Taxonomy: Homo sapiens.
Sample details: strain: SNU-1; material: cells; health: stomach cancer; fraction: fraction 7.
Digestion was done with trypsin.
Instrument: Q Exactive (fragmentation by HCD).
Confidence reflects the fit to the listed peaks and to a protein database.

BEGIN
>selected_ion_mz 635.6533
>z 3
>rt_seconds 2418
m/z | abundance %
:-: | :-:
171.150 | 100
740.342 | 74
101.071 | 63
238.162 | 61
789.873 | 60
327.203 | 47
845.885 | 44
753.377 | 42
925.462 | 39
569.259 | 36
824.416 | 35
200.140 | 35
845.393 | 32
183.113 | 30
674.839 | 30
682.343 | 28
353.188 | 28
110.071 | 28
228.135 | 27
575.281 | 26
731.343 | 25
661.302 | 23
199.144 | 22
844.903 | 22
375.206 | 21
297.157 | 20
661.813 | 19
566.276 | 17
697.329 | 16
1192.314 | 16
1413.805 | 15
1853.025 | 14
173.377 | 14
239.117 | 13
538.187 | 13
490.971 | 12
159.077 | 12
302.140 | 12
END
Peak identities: 238.162 = y2; 353.188 = y3; 569.259 = y5; 682.343 = y6; 753.377 = y7; 824.416 = y8; 925.462 = y9; 575.281 = y11²⁺; 661.302 = y13²⁺; 740.342 = y15²⁺; 789.873 = y16²⁺; 199.144 = b2; 327.203 = b3; 566.276 = y11-H2O²⁺; 731.343 = y15-H2O²⁺; 844.903 = y17-H2O²⁺; 845.393 = y17-NH3²⁺; 171.150 = a2; 159.077 = internal-SA; 200.140 = internal-VQ-CO; 228.135 = internal-VQ; 101.071 = immonium Q; 110.071 = immonium H
Proposed peptide: VVQVSAGDSHTAALTDDGR(+6)
Posterior probability: 99%
Chemical formula: C71[13C]6H127N25O31
Theoretical neutral mass: 1903.9331 Da
Precursor mass error: +2.6 ppm
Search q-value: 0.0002
Protein match: Regulator of chromosome condensation (RCC1, P18754)
Protein positions: 121-139
Species: Homo sapiens
Measured neutral mass: 1903.938 Da
Order not fixed by the main ion series: S5-A6, G7-D8, S9-H10, T15-D16, G18-R19